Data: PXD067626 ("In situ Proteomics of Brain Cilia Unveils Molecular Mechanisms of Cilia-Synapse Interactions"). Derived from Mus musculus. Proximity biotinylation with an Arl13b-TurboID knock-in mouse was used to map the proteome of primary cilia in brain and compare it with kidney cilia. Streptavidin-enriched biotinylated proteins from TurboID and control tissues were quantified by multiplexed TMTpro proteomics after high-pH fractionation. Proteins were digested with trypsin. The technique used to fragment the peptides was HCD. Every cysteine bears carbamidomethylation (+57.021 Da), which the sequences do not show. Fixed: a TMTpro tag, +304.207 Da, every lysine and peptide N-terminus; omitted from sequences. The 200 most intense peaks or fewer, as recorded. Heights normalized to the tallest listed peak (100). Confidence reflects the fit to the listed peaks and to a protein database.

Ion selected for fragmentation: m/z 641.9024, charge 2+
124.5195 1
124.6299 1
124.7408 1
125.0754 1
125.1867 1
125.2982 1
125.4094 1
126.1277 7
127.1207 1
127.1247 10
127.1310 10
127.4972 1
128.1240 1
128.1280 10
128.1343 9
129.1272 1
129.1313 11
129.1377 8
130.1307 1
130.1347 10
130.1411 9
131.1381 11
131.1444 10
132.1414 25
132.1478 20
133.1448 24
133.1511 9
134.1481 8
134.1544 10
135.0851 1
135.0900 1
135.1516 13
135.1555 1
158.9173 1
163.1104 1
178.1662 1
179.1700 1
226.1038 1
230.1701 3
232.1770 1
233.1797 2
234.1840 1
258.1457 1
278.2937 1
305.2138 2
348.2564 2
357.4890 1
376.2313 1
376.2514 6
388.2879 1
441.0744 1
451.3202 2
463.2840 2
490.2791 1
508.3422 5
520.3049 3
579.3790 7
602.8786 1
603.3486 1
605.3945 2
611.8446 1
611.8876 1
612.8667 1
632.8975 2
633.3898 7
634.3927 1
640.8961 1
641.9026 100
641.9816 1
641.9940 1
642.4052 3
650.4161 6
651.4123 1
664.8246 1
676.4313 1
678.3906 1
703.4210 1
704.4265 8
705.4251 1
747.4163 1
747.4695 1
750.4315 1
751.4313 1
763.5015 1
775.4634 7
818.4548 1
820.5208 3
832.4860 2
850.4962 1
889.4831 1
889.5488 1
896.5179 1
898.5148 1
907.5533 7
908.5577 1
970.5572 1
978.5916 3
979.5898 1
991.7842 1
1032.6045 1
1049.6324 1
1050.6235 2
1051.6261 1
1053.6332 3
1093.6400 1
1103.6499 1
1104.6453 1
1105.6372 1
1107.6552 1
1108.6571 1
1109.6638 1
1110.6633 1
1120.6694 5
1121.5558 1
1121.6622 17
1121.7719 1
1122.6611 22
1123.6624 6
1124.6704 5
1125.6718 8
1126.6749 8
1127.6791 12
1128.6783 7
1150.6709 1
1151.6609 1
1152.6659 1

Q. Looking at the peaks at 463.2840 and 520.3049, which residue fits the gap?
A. A gap of 57.0209 fits glycine (G), residue mass 57.0215.

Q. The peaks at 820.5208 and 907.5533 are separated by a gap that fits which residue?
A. The interval measures 87.0325 and matches serine (S), residue mass 87.0320.

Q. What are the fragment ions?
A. y1 +K at 451.3202, y2 +G at 508.3422, y3 +A at 579.3790, y4 +A at 650.4161, y5 +L at 763.5015, y6 +G at 820.5208, y7 +S at 907.5533, b1 +A at 376.2514, b2 +S at 463.2840, b3 +G at 520.3049, b4 +L at 633.3898, b5 +A at 704.4265, b6 +A at 775.4634, b7 +G at 832.4860, y7-H2O at 889.5488, a1 at 348.2564, a4 at 605.3945, a5 at 676.4313, a6 at 747.4695, precursor-H2O 2+ at 632.8975, precursor 2+ at 641.9026, int(SGL) at 258.1457, cleaved tag at 305.2138, tag reporter at 126.1277, tag reporter at 127.1207, tag reporter at 127.1247, tag reporter at 127.1310, tag reporter at 128.1240, tag reporter at 128.1280, tag reporter at 128.1343, tag reporter at 129.1272, tag reporter at 129.1313, tag reporter at 129.1377, tag reporter at 130.1307, tag reporter at 130.1347, tag reporter at 130.1411, tag reporter at 131.1381, tag reporter at 131.1444, tag reporter at 132.1414, tag reporter at 132.1478, tag reporter at 133.1448, tag reporter at 133.1511, tag reporter at 134.1481, tag reporter at 134.1544, tag reporter at 135.1516, tag reporter at 135.1555, b4 iso1 at 634.3927, precursor 2+ iso1 at 642.4052, b5 iso1 at 705.4251, y7 iso1 at 908.5577

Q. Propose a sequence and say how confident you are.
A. ASGLAAGK
Probability: 99%
Other contenders: none in contention

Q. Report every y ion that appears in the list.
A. y1, y2, y3, y4, y5, y6 and y7.

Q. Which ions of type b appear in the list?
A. b1, b2, b3, b4, b5, b6 and b7.